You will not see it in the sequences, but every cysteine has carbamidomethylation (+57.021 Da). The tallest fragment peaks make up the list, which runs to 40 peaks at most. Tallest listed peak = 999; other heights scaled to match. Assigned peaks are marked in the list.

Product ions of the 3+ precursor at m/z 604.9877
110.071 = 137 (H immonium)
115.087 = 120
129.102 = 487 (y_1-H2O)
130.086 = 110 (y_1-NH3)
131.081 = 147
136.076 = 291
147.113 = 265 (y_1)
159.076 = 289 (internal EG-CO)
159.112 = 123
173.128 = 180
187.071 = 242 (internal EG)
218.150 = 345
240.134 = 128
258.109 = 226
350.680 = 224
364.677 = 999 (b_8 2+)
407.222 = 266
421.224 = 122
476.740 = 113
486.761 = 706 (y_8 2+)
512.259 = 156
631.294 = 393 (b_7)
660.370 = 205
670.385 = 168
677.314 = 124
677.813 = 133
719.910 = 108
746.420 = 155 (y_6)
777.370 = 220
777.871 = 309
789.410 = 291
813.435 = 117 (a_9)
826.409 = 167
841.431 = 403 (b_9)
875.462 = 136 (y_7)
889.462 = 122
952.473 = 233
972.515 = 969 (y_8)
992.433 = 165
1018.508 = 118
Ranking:
#1 GPNHGPAPIPEEGKWVK, 0.90
Modified residues: none | Precursor error: +5.2 ppm | Bonds covered: 6 of 16 | Precursor neutral mass: 1811.941 Da

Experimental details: The protein sample was treated with trypsin for digestion. Spectra were acquired by HCD fragmentation; the instrument was Orbitrap Exploris 480.